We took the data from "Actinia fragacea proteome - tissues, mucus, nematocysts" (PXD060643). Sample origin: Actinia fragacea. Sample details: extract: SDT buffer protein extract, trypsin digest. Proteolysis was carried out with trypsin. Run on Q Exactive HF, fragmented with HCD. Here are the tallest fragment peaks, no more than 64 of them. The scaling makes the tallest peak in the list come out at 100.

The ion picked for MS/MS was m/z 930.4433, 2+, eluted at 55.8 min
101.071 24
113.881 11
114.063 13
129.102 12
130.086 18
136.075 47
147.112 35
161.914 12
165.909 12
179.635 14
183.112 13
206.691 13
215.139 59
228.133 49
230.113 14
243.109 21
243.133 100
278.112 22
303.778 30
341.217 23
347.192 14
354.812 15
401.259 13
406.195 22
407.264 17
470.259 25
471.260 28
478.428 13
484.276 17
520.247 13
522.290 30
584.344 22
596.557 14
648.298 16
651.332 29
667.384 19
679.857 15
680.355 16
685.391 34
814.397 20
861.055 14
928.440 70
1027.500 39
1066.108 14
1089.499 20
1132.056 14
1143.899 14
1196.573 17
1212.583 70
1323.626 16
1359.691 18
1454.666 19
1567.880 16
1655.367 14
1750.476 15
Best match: IEYNQGQVNYEDFIK
Match confidence: 99%
Modified residues: none
Chemical formula: C84H122N20O28
Calculated monoisotopic mass: 1858.8737 Da
Precursor mass error: -0.9 ppm
Share of listed intensity explained: 55%
Backbone bonds with an ion: 10 of 14
Source protein: Myosin-2 essential light chain-like (LOC116290646, A0A6P8HLU3)
Observed mass: 1858.872 Da
Residues whose order the peaks leave open: I1-E2, N4-Q5, G6-Q7, F13-I14
Marked peaks:
Imm-Q	101.071
y1-H2O	129.102
y1-NH3	130.086
Imm-Y	136.075
y1	147.112
a2	215.139
QV internal	228.133
NQ internal	243.109
b2	243.133
YN internal	278.112
b3	406.195
y3	407.264
y4	522.290
b5	648.298
y5	651.332
y6	814.397
y7	928.440
y8	1027.500
y10	1212.583
y11-NH3	1323.626